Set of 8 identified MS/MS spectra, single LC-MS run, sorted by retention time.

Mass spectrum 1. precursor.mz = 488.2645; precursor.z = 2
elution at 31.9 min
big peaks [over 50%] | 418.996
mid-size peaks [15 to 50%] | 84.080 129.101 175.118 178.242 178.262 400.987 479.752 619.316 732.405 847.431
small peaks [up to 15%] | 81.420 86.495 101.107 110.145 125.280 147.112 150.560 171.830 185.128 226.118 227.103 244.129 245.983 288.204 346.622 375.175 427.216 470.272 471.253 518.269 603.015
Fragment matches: 175.118 -> y1 +R | 518.269 -> y4 +TNQ | 619.316 -> y5 +T | 732.405 -> y6 +L | 847.431 -> y7 +D | 244.129 -> b2 +KD | 226.118 -> b2-18 | 227.103 -> b2-17 | 101.107 -> a1 | 479.752 -> parent-17^2+ | 84.080 -> imm. K-17
Suggested sequence: KDLTTNQR 0.99

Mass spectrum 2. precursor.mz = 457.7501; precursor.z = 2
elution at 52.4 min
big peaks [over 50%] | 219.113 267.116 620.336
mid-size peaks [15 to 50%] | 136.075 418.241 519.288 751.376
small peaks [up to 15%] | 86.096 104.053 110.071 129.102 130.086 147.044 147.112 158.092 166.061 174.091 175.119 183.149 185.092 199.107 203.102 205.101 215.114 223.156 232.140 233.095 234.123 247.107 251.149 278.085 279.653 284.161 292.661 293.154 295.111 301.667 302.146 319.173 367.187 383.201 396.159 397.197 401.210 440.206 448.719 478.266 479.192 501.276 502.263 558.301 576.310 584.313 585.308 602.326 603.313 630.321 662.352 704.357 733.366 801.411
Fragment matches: 175.119 -> y1 +R | 502.263 -> y4 +PTE | 603.313 -> y5 +T | 704.357 -> y6 +T | 801.411 -> y7 +P | 401.210 -> y7^2+ | 158.092 -> y1-17 | 293.154 -> y5-18^2+ | 183.149 -> a2 | 86.096 -> imm. L/I
Suggested sequence: LPTTPTER 0.85; something else 0.15

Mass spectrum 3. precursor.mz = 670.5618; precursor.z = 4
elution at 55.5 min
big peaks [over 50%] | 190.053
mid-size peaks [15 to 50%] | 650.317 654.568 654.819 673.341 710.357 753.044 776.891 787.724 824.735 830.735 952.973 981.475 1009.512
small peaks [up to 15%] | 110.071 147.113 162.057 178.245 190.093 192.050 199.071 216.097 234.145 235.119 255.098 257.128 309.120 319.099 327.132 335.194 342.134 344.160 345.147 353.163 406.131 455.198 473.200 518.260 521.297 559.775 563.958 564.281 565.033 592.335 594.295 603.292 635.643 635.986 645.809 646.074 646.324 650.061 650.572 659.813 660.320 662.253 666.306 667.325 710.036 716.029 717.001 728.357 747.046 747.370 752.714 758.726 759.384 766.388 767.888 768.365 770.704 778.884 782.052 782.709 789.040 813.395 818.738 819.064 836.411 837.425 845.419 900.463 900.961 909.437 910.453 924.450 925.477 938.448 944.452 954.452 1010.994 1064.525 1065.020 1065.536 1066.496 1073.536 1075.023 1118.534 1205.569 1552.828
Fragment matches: 147.113 -> y1 +K | 234.145 -> y2 +S | 335.194 -> y3 +T | 521.297 -> y5 +SV | 592.335 -> y6 +A | 766.388 -> y7 +C[+71.0371] | 837.425 -> y8 +A | 924.450 -> y9 +S | 981.475 -> y10 +G | 1118.534 -> y11 +H | 559.775 -> y11^2+ | 1205.569 -> y12 +S | 603.292 -> y12^2+ | 728.357 -> y14^2+ +HI | 776.891 -> y15^2+ +P | 518.260 -> y15^3+ | 845.419 -> y16^2+ +H | 563.958 -> y16^3+ | 909.437 -> y17^2+ +Q | 952.973 -> y18^2+ +S | 635.643 -> y18^3+ | 1009.512 -> y19^2+ +L | 673.341 -> y19^3+ | 1073.536 -> y20^2+ +Q | 716.029 -> y20^3+ | 758.726 -> y21^3+ +Q | 787.724 -> y22^3+ +S | 830.735 -> y23^3+ +E | 190.053 -> b1 +[+42.0106]-M[+15.9949] | 319.099 -> b2 +E | 406.131 -> b3 +S | 662.253 -> b5 +QQ | 767.888 -> y15-18^2+ | 768.365 -> y15-17^2+ | 836.411 -> y16-18^2+ | 944.452 -> y18-17^2+ | 1064.525 -> y20-18^2+ | 1065.020 -> y20-17^2+ | 255.098 -> b2-64 | 342.134 -> b3-64 | 162.057 -> a1 | 654.568 -> parent-64^4+ | 666.306 -> parent-17^4+ | 216.097 -> internal-SQ | 235.119 -> internal-HP | 257.128 -> internal-QQ | 344.160 -> internal-SQQ | 353.163 -> internal-SQH | 473.200 -> internal-ESQQ | 110.071 -> imm. H | 654.819 -> parent-64^4+ isotope
Suggested sequence: [+42.0106]-M[+15.9949]ESQQLSQHPHISHGSAC[+71.0371]ASVTSK 0.90

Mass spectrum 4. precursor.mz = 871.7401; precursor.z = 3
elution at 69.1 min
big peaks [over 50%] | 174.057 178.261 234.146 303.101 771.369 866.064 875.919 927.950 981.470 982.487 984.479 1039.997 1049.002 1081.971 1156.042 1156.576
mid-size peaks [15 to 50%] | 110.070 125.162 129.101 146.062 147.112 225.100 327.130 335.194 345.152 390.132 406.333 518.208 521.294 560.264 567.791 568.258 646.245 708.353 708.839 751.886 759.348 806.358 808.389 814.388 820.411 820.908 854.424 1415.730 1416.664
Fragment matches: 147.112 -> y1 +K | 234.146 -> y2 +S | 335.194 -> y3 +T | 521.294 -> y5 +SV | 981.470 -> y10 | 708.353 -> y14^2+ | 820.411 -> y16^2+ +HS | 927.950 -> y18^2+ +SQ | 984.479 -> y19^2+ +L | 1156.042 -> y22^2+ +SQQ | 174.057 -> b1 +[+42.0106]-M | 303.101 -> b2 +E | 390.132 -> b3 +S | 646.245 -> b5 +QQ | 759.348 -> b6 +L | 129.101 -> y1-18 | 875.919 -> y17-17^2+ | 1039.997 -> y20-17^2+ | 1081.971 -> b20-17^2+ | 146.062 -> a1 | 866.064 -> parent-17^3+ | 225.100 -> internal-HS | 110.070 -> imm. H | 820.908 -> y16^2+ isotope
Suggested sequence: [+42.0106]-MESQQLSQHSPISHGSAC[+71.0371]ASVTSK 0.90

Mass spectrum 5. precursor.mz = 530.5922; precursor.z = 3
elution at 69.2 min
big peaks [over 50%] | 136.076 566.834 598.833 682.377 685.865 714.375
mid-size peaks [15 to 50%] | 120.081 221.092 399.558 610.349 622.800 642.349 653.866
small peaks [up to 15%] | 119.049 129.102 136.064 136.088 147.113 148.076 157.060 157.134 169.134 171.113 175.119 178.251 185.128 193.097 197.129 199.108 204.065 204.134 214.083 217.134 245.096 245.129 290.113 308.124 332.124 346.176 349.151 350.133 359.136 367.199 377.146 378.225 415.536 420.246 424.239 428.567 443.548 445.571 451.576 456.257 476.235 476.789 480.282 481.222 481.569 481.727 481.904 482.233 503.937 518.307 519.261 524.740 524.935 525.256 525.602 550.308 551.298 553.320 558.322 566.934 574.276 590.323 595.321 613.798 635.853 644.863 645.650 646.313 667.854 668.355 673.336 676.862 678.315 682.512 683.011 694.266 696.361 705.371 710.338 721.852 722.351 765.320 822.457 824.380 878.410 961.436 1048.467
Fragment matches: 147.113 -> y1 +K | 204.134 -> y2 +G | 367.199 -> y3 +Y | 480.282 -> y4 +L | 710.338 -> y6 +DD | 824.380 -> y7 +N | 961.436 -> y8 +H | 481.222 -> y8^2+ | 1048.467 -> y9 +S | 524.740 -> y9^2+ | 574.276 -> y10^2+ +V | 622.800 -> y11^2+ +P | 415.536 -> y11^3+ | 721.852 -> y13^2+ +PT | 481.569 -> y13^3+ | 245.129 -> b2 +FP | 346.176 -> b3 +T | 129.102 -> y1-18 | 613.798 -> y11-18^2+ | 217.134 -> a2 | 120.081 -> imm. F | 136.076 -> imm. Y | 481.727 -> y8^2+ isotope | 722.351 -> y13^2+ isotope
Suggested sequence: FPTPVSHNDDLYGK 0.99

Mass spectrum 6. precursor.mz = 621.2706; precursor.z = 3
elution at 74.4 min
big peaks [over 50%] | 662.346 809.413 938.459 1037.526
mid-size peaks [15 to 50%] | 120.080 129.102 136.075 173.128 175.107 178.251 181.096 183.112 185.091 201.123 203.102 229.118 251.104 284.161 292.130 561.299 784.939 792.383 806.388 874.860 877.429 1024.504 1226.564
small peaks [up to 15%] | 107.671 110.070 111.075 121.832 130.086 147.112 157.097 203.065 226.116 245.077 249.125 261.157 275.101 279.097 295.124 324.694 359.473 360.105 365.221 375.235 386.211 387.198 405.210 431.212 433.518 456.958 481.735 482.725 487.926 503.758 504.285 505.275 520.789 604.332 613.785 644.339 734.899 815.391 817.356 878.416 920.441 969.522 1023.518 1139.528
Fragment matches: 147.112 -> y1 +K | 604.332 -> y5 | 806.388 -> y7 +SD | 877.429 -> y8 +A | 1024.504 -> y9 +F | 1139.528 -> y10 +D | 1226.564 -> y11 +S | 613.785 -> y11^2+ | 817.356 -> y14^2+ +DEY | 874.860 -> y15^2+ +D | 229.118 -> b2 +LD | 129.102 -> y1-18 | 130.086 -> y1-17 | 201.123 -> a2 | 360.105 -> internal-DDE | 120.080 -> imm. F | 136.075 -> imm. Y
Suggested sequence: LDDEYSDFASDAEKEK 0.99
Further peaks fit a co-eluting peptide: TTVEFTGESLR, 2+, precursor 620.31. Ions: 203.102 -> b2 | 375.235 -> y3 | 431.212 -> b4 | 561.299 -> y5 | 662.346 -> y6 | 809.413 -> y7 | 938.459 -> y8 | 1037.526 -> y9

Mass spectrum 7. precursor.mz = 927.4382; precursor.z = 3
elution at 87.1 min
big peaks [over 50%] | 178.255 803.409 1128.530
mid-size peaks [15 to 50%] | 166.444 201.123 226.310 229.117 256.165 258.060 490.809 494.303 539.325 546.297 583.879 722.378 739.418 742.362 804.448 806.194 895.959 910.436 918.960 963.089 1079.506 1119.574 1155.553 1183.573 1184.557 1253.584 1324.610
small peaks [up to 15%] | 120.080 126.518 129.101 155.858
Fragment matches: 803.409 -> y7 | 1079.506 -> y9 +FE | 1253.584 -> y10 +C[+71.0371] | 1324.610 -> y11 +A | 742.362 -> b6 | 1128.530 -> b10 | 129.101 -> y1-18 | 910.436 -> b8-18 | 120.080 -> imm. F
Suggested sequence: AYHEQLSVAEITNAC[+71.0371]FEPANQM[+15.9949]VK 0.90

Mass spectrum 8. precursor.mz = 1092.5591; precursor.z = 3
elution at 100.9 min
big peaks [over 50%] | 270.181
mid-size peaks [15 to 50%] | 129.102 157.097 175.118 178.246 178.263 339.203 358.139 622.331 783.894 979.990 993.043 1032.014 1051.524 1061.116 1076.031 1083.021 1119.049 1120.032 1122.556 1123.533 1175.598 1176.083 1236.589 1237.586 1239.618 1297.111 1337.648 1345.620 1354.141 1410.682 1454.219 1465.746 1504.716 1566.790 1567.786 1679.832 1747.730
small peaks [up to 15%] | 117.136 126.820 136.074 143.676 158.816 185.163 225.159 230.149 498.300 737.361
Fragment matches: 175.118 -> y1 +R | 622.331 -> y5 | 737.361 -> y6 +D | 1051.524 -> y9 +NSL | 1122.556 -> y10 +A | 1236.589 -> y11 +N | 1337.648 -> y12 +T | 1465.746 -> y13 +K | 1566.790 -> y14 +T | 783.894 -> y14^2+ | 1032.014 -> y18^2+ | 1119.049 -> y20^2+ +SS | 1175.598 -> y21^2+ +I | 1239.618 -> y22^2+ +Q | 1297.111 -> y23^2+ +D | 1354.141 -> y24^2+ +N | 1410.682 -> y25^2+ +L | 1454.219 -> y26^2+ +S | 157.097 -> b2 +GV | 270.181 -> b3 +L | 1345.620 -> y24-17^2+ | 129.102 -> a2 | 230.149 -> internal-TK | 136.074 -> imm. Y | 1237.586 -> y11 isotope | 1567.786 -> y14 isotope
Suggested sequence: GVLVSLNDQISSGYYITKTNANSLDSFNVR 0.99

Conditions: The digesting enzyme was trypsin. The fragments were produced by HCD.